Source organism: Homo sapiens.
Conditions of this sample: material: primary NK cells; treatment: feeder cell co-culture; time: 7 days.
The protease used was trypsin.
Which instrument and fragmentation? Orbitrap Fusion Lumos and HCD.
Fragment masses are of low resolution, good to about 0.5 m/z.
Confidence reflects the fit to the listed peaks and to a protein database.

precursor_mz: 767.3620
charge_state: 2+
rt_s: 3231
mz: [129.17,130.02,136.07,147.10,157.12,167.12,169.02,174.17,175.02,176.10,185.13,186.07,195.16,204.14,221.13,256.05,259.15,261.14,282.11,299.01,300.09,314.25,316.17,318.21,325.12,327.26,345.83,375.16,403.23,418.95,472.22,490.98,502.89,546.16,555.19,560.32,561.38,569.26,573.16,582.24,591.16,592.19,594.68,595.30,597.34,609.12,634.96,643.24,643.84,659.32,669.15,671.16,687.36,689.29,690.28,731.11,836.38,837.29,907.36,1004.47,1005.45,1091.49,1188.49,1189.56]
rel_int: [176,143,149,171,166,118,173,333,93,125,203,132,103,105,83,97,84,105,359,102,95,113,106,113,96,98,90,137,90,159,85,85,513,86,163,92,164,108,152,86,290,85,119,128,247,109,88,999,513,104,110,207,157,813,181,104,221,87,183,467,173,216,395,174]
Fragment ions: 147.10 y1, 204.14 y2, 261.14 y3, 375.16 y5, 592.19 y7, 689.29 y8, 836.38 y9, 418.95 y9++, 907.36 y10, 1004.47 y11, 502.89 y11++, 1091.49 y12, 1188.49 y13, 643.24 y14++, 129.17 y1-H2O, 221.13 a2, 318.21 a3 or y4, 690.28 y8 M+1, 837.29 y9 M+1, 1005.45 y11 M+1, 1189.56 y13 M+1
What it could be:
#1 FTPPSPAFPC[Carbamidomethyl]GGGGGK (firm)
Modifications: carbamidomethylation on C10 | Error: +0.8 ppm | Share of listed intensity explained: 47% | Bond coverage: 12 of 15 | Protein: Runt-related transcription factor 3 (RUNX3, Q13761) | Protein's organism: Homo sapiens | Observed mass: 1532.709 Da